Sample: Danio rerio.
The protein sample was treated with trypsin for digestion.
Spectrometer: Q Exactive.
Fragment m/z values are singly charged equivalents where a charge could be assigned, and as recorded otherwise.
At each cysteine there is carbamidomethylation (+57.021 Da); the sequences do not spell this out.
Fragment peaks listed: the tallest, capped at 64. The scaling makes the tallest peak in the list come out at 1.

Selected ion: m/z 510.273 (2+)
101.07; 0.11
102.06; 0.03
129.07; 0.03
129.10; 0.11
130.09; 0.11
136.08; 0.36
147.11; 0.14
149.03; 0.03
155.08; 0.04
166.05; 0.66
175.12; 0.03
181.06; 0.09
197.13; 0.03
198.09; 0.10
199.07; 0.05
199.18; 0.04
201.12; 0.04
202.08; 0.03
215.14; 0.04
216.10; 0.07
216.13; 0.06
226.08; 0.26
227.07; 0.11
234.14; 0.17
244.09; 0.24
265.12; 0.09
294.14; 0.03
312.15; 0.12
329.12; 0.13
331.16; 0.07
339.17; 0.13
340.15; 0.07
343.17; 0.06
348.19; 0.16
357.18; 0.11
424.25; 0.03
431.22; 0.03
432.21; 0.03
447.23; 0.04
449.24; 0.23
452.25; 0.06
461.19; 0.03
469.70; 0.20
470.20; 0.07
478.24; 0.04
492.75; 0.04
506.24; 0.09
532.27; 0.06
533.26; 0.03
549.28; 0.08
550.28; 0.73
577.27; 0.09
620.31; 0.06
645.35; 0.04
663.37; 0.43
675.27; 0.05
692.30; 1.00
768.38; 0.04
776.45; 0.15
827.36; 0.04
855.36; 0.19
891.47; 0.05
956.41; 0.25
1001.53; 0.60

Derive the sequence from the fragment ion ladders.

Converting the precursor at m/z 510.273 (2+) to neutral mass gives 1018.531 Da.

The y ions, taken from the C-terminus, build up from water plus a proton (19.018):
y1 147.11: +128.09 = K
y2 234.14: +87.03 = S
y3 348.19: +114.05 = N
y4 449.24: +101.05 = T
y5 550.28: +101.04 = T
y6 663.37: +113.09 = L/I
y7 776.45: +113.08 = L/I
y8 891.47: +115.02 = D
Intact peptide (MH+) less the final y ion: 128.07 = Q

b-ion series, N-terminus onward, starting at 1.007 (a proton):
b2 244.09: +243.08 = possibly D + Q, or E + N, or G + W
b3 357.18: +113.09 = L/I

Peptide: QDIITTNSK | calculated mass: 1018.529 Da. These steps cannot tell L from I.

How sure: 99%
Annotation: 147.11 -> y1, 234.14 -> y2, 348.19 -> y3, 449.24 -> y4, 550.28 -> y5, 663.37 -> y6, 776.45 -> y7, 891.47 -> y8, 244.09 -> b2, 357.18 -> b3, 129.10 -> y1-H2O, 130.09 -> y1-NH3, 216.13 -> y2-H2O, 331.16 -> y3-NH3, 431.22 -> y4-H2O, 432.21 -> y4-NH3, 532.27 -> y5-H2O, 533.26 -> y5-NH3, 645.35 -> y6-H2O, 226.08 -> b2-H2O, 227.07 -> b2-NH3, 339.17 -> b3-H2O, 340.15 -> b3-NH3, 452.25 -> b4-H2O, 768.38 -> b7-H2O, 101.07 -> a1, 216.10 -> a2, 197.13 -> int IT-H2O, 202.08 -> int NS, 215.14 -> int IT